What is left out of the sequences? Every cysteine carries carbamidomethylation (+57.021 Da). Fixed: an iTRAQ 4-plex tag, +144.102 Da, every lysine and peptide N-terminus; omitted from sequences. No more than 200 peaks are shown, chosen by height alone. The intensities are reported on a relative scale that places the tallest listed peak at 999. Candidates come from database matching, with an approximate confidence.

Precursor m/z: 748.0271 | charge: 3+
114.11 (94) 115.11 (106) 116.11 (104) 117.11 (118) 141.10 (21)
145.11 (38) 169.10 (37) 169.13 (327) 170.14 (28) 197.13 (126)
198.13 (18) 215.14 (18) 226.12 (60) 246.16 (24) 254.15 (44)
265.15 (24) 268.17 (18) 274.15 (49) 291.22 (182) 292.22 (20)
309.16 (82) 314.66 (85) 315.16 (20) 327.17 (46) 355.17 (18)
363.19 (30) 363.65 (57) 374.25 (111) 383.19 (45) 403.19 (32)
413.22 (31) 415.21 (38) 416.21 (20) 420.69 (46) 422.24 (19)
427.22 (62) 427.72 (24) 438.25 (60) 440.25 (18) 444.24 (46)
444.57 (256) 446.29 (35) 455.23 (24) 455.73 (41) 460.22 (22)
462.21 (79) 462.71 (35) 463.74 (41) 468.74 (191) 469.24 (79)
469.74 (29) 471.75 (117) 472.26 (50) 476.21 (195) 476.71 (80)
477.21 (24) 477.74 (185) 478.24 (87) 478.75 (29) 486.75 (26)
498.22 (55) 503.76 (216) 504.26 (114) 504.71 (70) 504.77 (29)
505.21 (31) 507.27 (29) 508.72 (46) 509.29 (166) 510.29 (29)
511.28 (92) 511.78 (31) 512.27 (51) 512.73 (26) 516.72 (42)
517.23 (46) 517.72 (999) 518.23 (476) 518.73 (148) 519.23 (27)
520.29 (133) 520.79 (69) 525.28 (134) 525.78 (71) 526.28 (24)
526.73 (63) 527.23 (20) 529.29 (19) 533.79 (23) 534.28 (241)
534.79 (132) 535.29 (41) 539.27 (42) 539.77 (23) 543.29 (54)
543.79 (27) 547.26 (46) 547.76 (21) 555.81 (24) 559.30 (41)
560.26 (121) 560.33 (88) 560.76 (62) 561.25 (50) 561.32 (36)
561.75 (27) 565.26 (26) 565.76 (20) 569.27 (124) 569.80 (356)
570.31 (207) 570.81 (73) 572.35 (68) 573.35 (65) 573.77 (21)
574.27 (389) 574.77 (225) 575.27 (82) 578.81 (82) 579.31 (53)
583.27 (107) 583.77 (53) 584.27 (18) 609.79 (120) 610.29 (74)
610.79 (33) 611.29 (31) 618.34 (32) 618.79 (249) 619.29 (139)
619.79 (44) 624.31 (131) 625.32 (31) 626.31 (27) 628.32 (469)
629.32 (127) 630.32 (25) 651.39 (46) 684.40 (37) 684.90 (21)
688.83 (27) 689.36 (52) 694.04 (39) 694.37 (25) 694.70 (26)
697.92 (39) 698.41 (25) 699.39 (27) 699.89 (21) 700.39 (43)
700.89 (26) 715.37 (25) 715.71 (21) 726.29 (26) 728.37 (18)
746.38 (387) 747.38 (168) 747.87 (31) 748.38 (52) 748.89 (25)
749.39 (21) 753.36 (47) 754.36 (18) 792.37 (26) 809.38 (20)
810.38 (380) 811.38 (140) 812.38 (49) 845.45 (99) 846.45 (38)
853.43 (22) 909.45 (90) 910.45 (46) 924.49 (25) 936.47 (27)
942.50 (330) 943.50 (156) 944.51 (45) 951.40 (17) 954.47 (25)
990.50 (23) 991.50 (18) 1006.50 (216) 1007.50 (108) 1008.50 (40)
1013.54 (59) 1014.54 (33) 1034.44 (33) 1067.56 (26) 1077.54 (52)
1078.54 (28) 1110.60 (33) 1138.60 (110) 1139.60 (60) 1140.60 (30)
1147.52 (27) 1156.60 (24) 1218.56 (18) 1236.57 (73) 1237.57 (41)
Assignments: 291.22 -> y1 +K, 438.25 -> y2 +M(+15.99), 509.29 -> y3 +A, 624.31 -> y4 +D, 753.36 -> y5 +E, 810.38 -> y6 +G, 909.45 -> y7 +V, 455.23 -> y7²⁺, 1006.50 -> y8 +P, 503.76 -> y8²⁺, 1077.54 -> y9 +A, 539.27 -> y9²⁺, 274.15 -> b1 +E, 403.19 -> b2 +E, 559.30 -> b3 +R, 726.29 -> b4 +S(+79.97), 363.65 -> b4²⁺, 951.40 -> b6 +PQ, 476.21 -> b6²⁺, 526.73 -> b7²⁺ +T, 583.27 -> b8²⁺ +L, 1236.57 -> b9 +A, 618.79 -> b9²⁺, 374.25 -> y2-CH4SO, 689.36 -> y5-CH4SO, 746.38 -> y6-CH4SO, 792.37 -> y6-H2O, 845.45 -> y7-CH4SO, 942.50 -> y8-CH4SO, 471.75 -> y8-CH4SO²⁺, 1013.54 -> y9-CH4SO, 507.27 -> y9-CH4SO²⁺, 628.32 -> b4-H3PO4, 314.66 -> b4-H3PO4²⁺, 363.19 -> b5-H3PO4²⁺, 853.43 -> b6-H3PO4, 427.22 -> b6-H3PO4²⁺, 954.47 -> b7-H3PO4, 1034.44 -> b7-H2O, 477.74 -> b7-H3PO4²⁺, 517.72 -> b7-H2O²⁺, 1067.56 -> b8-H3PO4, 1147.52 -> b8-H2O, 534.28 -> b8-H3PO4²⁺, 574.27 -> b8-H2O²⁺, 1138.60 -> b9-H3PO4, 1218.56 -> b9-H2O, 569.80 -> b9-H3PO4²⁺, 609.79 -> b9-H2O²⁺, 246.16 -> a1, 715.37 -> parent-H3PO4³⁺, 141.10 -> AP-CO internal, 169.10 -> AP internal, 169.13 -> PV-CO internal, 197.13 -> PV internal, 215.14 -> TL internal, 226.12 -> PQ internal, 254.15 -> PVG internal, 268.17 -> APV internal, 309.16 -> PQT-H2O internal, 327.17 -> PQT internal, 383.19 -> PVGE internal, 440.25 -> PQTL internal, 498.22 -> PVGED internal, 511.28 -> PQTLA internal, 145.11 -> tag ion, 114.11 -> reporter, 115.11 -> reporter, 116.11 -> reporter, 117.11 -> reporter, 170.14 -> PV-CO internal M+1, 198.13 -> PV internal M+1, 292.22 -> y1 M+1, 315.16 -> b4-H3PO4²⁺ M+1, 427.72 -> b6-H3PO4²⁺ M+1, 472.26 -> y8-CH4SO²⁺ M+1, 476.71 -> b6²⁺ M+1, 477.21 -> b6²⁺ M+2, 478.24 -> b7-H3PO4²⁺ M+1, 478.75 -> b7-H3PO4²⁺ M+2, 504.26 -> y8²⁺ M+1, 510.29 -> y3 M+1, 518.23 -> b7-H2O²⁺ M+1, 518.73 -> b7-H2O²⁺ M+2, 519.23 -> b7-H2O²⁺ M+3, 527.23 -> b7²⁺ M+1, 534.79 -> b8-H3PO4²⁺ M+1, 535.29 -> b8-H3PO4²⁺ M+2, 539.77 -> y9²⁺ M+1, 570.31 -> b9-H3PO4²⁺ M+1, 570.81 -> b9-H3PO4²⁺ M+2, 574.77 -> b8-H2O²⁺ M+1, 575.27 -> b8-H2O²⁺ M+2, 583.77 -> b8²⁺ M+1, 584.27 -> b8²⁺ M+2, 610.29 -> b9-H2O²⁺ M+1, 610.79 -> b9-H2O²⁺ M+2, 611.29 -> b9-H2O²⁺ M+3, 619.29 -> b9²⁺ M+1, 619.79 -> b9²⁺ M+2, 625.32 -> y4 M+1, 629.32 -> b4-H3PO4 M+1, 630.32 -> b4-H3PO4 M+2, 715.71 -> parent-H3PO4³⁺ M+1, 747.38 -> y6-CH4SO M+1, 748.38 -> y6-CH4SO M+2, 749.39 -> y6-CH4SO M+3, 754.36 -> y5 M+1, 811.38 -> y6 M+1, 812.38 -> y6 M+2, 846.45 -> y7-CH4SO M+1, 910.45 -> y7 M+1, 943.50 -> y8-CH4SO M+1, 944.51 -> y8-CH4SO M+2, 1007.50 -> y8 M+1, 1008.50 -> y8 M+2, 1014.54 -> y9-CH4SO M+1, 1078.54 -> y9 M+1, 1139.60 -> b9-H3PO4 M+1, 1140.60 -> b9-H3PO4 M+2, 1237.57 -> b9 M+1
Putative IDs:
- EERS(+79.97)PQTLAPVGEDAM(+15.99)K - 0.99
Monoisotopic mass: 2241.0592 Da | Error: +0.1 ppm | Explained intensity: 77% | Bond coverage: 15 of 16 | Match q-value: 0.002 | Protein: Symplekin (SYMPK, Q92797) | Protein positions: 1240-1256 | Observed mass: 2241.059 Da | Order not fixed by the main ion series: P5-Q6

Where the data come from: Taxonomy: Homo sapiens. Conditions of this sample: strain: HCT116; material: cells; extract: IMAC phosphopeptide enrichment; itraq mix: metastatic clone (116, 117) and non-metastatic parent clone (114, 115). The peptides result from digestion with trypsin. MS used: LTQ Orbitrap Velos.